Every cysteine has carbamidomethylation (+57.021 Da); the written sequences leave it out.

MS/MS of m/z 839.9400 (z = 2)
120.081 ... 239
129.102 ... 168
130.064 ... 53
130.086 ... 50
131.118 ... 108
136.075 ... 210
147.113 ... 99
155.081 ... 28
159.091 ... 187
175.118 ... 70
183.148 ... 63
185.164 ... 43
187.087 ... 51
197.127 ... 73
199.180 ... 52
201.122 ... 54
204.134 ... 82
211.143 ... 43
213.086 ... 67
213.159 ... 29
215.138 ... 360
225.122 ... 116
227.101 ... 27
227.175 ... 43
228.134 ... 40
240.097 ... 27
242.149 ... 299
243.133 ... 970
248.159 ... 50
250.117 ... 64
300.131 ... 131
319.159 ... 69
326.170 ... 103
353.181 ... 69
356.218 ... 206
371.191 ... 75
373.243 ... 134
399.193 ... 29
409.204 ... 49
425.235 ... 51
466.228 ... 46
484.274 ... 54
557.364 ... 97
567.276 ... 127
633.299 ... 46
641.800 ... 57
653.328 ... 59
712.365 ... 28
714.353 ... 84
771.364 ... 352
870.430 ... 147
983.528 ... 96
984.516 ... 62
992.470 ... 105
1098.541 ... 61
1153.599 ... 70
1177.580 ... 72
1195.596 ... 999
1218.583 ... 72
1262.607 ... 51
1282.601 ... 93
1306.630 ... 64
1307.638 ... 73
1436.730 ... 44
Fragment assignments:
147.11  y1 +K
204.13  y2 +G
319.16  y3 +D
466.23  y4 +F
567.28  y5 +T
771.36  y7 +GF
870.43  y8 +V
983.53  y9 +L
1098.54  y10 +D
1195.60  y11 +P
1436.73  y13 +LQ
243.13  b2 +IE
356.22  b3 +L
484.27  b4 +Q
129.10  y1-H2O
130.09  y1-NH3
1177.58  y11-H2O
1306.63  y12-NH3
653.33  y12-H2O++
225.12  b2-H2O
215.14  a2
185.16  int LV-CO
213.09  int PD
213.16  int LV
242.15  int LQ
326.17  int PDL
353.18  int ELQ-H2O
371.19  int ELQ
425.24  int PDLV
120.08  F immonium
1307.64  y12-NH3 isotope
Match: IELQPDLVGFTFDGK
Chance of being right: 99%
Modified residues: none; Molecular formula: C78H119N17O24; Mass error: +2.4 ppm

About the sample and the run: The sample was sourced from Nasonia vitripennis. Enzyme used for proteolysis: trypsin. The instrument was Q Exactive HF.